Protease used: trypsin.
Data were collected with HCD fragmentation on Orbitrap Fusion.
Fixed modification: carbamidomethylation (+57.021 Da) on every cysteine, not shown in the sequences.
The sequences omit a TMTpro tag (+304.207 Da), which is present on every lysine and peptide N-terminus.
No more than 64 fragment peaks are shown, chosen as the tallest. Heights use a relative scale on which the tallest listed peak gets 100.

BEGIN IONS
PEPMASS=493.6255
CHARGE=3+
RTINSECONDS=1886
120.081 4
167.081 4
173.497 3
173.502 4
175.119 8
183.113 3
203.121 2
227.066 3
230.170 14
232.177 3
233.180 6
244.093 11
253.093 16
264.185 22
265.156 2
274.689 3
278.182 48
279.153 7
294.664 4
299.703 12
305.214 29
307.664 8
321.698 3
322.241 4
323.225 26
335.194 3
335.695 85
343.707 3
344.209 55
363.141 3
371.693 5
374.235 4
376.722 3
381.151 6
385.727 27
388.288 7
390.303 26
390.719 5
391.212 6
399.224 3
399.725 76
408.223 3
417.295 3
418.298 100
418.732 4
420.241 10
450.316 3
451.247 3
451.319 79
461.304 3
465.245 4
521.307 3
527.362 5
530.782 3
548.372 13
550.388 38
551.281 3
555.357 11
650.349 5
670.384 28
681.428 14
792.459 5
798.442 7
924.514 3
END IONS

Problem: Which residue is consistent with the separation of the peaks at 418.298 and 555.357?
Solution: The two peaks differ by 137.059; this matches histidine (H), residue mass 137.059.

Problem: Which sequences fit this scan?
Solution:
- LHDQMVK (prob. 99%)

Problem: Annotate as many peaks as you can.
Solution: 244.09 int(DQ); 253.09 int(HD); 278.18 b2++; 305.21 tag ion; 335.70 b3++; 381.15 int(HDQ); 390.30 a1+; 390.72 b4-H2O++; 391.21 b4-NH3++; 399.73 b4++; 418.30 b1+; 451.32 y1+; 465.25 b5++; 527.36 a2+; 550.39 y2+; 555.36 b2+; 670.38 b3+; 681.43 y3+; 792.46 y4-NH3+; 798.44 b4+; 924.51 y5+